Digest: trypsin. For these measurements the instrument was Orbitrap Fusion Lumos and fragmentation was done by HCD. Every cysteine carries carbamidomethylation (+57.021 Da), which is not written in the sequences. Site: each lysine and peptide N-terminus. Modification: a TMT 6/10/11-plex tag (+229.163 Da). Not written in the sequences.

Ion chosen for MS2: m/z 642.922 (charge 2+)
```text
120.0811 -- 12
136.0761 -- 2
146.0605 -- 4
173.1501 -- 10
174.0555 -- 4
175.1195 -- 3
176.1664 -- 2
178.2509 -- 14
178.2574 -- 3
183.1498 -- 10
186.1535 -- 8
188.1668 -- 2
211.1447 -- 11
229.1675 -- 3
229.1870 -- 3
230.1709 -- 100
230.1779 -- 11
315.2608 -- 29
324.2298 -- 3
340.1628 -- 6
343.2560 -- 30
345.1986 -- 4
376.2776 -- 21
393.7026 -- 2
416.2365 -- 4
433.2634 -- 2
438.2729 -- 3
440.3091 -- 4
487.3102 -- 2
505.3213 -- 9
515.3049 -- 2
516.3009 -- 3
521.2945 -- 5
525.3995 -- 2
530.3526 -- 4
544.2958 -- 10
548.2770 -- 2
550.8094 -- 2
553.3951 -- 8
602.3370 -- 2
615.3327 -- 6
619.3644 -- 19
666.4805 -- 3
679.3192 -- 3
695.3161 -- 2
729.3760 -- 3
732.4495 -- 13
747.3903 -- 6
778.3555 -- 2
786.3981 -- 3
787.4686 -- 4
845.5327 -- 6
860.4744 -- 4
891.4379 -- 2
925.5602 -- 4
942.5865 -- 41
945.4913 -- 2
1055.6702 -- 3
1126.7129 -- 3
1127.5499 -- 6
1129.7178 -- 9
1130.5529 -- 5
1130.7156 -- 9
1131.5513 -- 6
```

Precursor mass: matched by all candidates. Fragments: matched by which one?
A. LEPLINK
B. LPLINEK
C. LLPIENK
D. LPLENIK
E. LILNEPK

B
Matched ions (b and y): 3 for A, 10 for B, 7 for C, 7 for D and 3 for E.

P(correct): 0.99
Peak identities: 230.1709 is whole tag, 942.5865 is y6, 343.2560 is b1, 315.2608 is a1, 376.2776 is y1, 619.3644 is y3, 732.4495 is y4, 505.3213 is y2, 553.3951 is b3, 845.5327 is y5, 925.5602 is y6-NH3, 440.3091 is b2, 666.4805 is b4, 438.2729 is internal PLIN, 324.2298 is internal PLI, 525.3995 is a3, 602.3370 is y3-NH3, 487.3102 is y2-H2O